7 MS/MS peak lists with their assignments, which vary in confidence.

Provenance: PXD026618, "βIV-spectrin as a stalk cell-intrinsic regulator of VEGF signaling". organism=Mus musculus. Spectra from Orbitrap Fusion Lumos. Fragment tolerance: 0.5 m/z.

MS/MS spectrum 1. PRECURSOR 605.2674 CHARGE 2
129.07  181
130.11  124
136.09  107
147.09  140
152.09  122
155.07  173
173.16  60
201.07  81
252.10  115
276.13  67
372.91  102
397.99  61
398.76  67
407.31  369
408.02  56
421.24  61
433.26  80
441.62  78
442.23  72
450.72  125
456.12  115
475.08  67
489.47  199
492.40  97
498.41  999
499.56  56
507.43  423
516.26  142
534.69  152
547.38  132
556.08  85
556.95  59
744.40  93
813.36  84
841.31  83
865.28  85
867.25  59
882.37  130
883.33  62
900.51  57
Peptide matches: none found

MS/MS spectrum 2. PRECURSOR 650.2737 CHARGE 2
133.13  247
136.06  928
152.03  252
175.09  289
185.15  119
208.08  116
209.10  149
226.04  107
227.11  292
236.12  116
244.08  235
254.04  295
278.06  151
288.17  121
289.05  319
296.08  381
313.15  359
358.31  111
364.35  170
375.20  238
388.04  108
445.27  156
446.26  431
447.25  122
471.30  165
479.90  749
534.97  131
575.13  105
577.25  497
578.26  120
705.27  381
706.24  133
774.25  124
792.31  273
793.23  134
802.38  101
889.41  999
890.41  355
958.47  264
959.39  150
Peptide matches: {"DQS(ph)PSQMASLR": "secure"}
PTMs: phosphorylation on S3; Matched intensity: 64%
Assignments: 175.09 (y1), 226.04 (b2-H2O), 227.11 (b2-NH3), 244.08 (b2), 288.17 (y2), 289.05 (y5++), 313.15 (b3-H3PO4), 375.20 (y3), 445.27 (y8++), 446.26 (y4), 447.25 (y4 iso1), 479.90 (y9-H3PO4++), 577.25 (y5), 578.26 (y5 iso1), 705.27 (y6), 706.24 (y6 iso1), 792.31 (y7), 793.23 (y7 iso1), 889.41 (y8), 890.41 (y8 iso1), 958.47 (y9-H3PO4), 959.39 (y9-H3PO4 iso1)

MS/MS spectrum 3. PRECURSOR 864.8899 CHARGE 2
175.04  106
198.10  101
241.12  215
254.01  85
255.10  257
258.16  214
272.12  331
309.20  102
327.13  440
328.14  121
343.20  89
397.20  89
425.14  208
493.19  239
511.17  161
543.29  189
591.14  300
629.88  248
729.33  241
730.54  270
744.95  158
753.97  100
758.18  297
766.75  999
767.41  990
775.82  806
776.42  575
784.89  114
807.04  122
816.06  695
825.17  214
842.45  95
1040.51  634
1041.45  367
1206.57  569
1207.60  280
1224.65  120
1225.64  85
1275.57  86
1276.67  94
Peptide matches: {"TRS(ph)PS(ph)PTLGESLAPR": "secure"}
PTMs: phosphorylation on S3 and phosphorylation on S5; Matched intensity: 47%
Assignments: 175.04 (y1), 241.12 (b2-NH3), 255.10 (y2-NH3), 258.16 (b2), 272.12 (y2), 327.13 (b3-H3PO4), 343.20 (y3), 397.20 (a3), 425.14 (b3), 543.29 (y5), 591.14 (b5-H3PO4), 729.33 (y7), 758.18 (a6), 816.06 (prec-H3PO4++), 842.45 (y8), 1040.51 (y10), 1041.45 (y10 iso1), 1206.57 (y12-H3PO4)

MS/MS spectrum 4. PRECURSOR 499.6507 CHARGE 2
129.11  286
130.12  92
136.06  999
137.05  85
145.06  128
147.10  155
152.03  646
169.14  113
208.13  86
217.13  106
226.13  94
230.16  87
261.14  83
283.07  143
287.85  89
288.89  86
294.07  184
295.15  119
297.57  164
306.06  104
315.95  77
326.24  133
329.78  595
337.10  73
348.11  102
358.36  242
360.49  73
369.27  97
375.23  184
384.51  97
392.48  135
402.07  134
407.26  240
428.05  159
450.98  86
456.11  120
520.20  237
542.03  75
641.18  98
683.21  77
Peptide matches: {"SGS(ph)S(ph)PEM(ox)K": "secure"}
PTMs: phosphorylation on S3, phosphorylation on S4 and oxidation on M7; Matched intensity: 16%
Assignments: 129.11 (y1-H2O), 145.06 (b2), 147.10 (y1), 294.07 (y2 or b3-H2O), 456.11 (y7++), 520.20 (y4)

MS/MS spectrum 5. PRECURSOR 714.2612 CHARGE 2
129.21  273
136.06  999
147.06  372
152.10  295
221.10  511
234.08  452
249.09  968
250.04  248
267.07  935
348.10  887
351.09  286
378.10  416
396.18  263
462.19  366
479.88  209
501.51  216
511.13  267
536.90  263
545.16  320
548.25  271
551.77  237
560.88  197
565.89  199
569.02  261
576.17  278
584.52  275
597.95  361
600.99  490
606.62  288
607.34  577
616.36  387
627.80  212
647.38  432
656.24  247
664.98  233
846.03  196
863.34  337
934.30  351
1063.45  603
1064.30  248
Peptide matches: {"EHEADTANMS(ph)DK": "favoured", "EHEADT(ph)ANMSDK": "outside chance"}
Assignments under the best match: 129.21 (y1-H2O), 147.06 (y1), 249.09 (b2-H2O), 267.07 (b2), 378.10 (b3-H2O), 396.18 (b3), 462.19 (y4-H3PO4), 576.17 (y5-H3PO4), 600.99 (y11-H3PO4++), 647.38 (y6-H3PO4), 656.24 (y5-H2O), 863.34 (y8-H3PO4), 934.30 (y9-H3PO4), 1063.45 (y10-H3PO4), 1064.30 (y10-H3PO4 iso1)

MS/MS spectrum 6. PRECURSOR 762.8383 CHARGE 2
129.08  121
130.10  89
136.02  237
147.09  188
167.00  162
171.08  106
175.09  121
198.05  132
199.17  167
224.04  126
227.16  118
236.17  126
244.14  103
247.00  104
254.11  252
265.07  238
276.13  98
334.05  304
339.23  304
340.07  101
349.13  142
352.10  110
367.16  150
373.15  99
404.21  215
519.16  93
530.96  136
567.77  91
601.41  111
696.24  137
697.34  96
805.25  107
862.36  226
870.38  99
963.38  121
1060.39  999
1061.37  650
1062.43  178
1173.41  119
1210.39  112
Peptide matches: {"S(ph)PSLPTGGTQDQTR": "secure"}
PTMs: phosphorylation on S1; Matched intensity: 59%
Assignments: 167.00 (b2-H3PO4), 175.09 (y1), 247.00 (b2-H2O), 254.11 (b3-H3PO4), 265.07 (b2), 276.13 (y2), 334.05 (b3-H2O), 352.10 (b3), 367.16 (b4-H3PO4), 404.21 (y3), 519.16 (y4), 530.96 (y10++), 805.25 (y7), 862.36 (y8), 963.38 (y9), 1060.39 (y10), 1061.37 (y10 iso1), 1173.41 (y11)

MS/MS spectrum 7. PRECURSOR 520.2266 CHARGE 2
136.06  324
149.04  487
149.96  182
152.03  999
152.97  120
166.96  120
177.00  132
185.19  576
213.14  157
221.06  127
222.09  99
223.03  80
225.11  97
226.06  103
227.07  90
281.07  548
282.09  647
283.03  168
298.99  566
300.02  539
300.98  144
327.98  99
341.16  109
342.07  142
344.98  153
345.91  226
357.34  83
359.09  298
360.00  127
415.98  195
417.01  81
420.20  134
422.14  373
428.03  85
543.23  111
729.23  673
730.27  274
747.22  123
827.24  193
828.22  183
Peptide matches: {"IVGEDS(ph)PSR": "probable", "IVGEDSPS(ph)R": "outside chance"}
PTMs: phosphorylation on S6; Matched intensity: 26%
Assignments under the best match: 185.19 (a2), 213.14 (b2), 341.16 (y3-H2O), 342.07 (y3-NH3), 359.09 (y3), 428.03 (y4-H3PO4), 543.23 (y5-H3PO4), 729.23 (y7-H3PO4), 730.27 (y7-H3PO4 iso1), 827.24 (y7)